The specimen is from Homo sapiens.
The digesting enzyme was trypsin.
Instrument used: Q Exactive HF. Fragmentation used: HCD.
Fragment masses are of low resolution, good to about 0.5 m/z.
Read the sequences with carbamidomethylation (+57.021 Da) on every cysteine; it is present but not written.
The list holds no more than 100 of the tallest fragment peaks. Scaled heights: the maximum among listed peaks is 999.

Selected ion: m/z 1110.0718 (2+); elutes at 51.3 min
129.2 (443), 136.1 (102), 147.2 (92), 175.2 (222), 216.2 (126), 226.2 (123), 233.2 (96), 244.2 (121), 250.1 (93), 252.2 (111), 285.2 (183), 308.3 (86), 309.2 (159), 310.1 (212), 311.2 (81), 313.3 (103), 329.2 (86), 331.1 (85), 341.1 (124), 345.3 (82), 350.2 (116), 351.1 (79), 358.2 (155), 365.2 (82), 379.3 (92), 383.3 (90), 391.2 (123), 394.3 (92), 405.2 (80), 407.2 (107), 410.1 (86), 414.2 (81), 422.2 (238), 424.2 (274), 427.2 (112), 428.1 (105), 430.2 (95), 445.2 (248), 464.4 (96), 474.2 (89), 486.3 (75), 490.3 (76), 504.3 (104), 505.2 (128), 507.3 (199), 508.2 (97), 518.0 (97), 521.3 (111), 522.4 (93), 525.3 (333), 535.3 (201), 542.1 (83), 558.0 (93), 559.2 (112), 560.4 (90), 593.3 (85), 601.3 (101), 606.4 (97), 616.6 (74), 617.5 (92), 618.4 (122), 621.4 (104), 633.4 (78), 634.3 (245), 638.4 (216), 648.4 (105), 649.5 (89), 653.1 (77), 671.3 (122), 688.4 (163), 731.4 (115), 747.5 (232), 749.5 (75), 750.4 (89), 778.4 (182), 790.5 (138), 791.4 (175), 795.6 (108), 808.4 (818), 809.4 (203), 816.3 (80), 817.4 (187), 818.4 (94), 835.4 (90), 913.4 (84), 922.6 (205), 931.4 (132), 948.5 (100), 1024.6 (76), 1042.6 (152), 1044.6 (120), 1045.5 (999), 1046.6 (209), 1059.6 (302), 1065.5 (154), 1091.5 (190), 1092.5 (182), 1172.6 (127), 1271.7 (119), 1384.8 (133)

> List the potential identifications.
SDKNNEFIVIHNGIITNYK
Certainty: secure
Also possible: none close

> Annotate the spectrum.
y1-H2O (129.2), imm Y (136.1), y1 (147.2), a2 (175.2), y2 (310.1), b3-H2O (313.3), b3 (331.1), y3 (424.2), b4-H2O (427.2), b4 (445.2), y4-H2O (507.3), y4 (525.3), b5 (559.2), y5-NH3 (621.4), y5 (638.4), b6-NH3 (671.3), b6 (688.4), y7-H2O (790.5), y7-NH3 or b14^2+ (791.4), y7 (808.4), y7 M+1 (809.4), b7-H2O (817.4), b7 (835.4), y8 (922.6), b8-NH3 (931.4), b8 (948.5), y9 (1059.6), y10 (1172.6), y11 (1271.7), y12 (1384.8)

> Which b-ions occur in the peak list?
b3, b4, b5, b6, b7 and b8.

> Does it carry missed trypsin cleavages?
1 missed, following K3.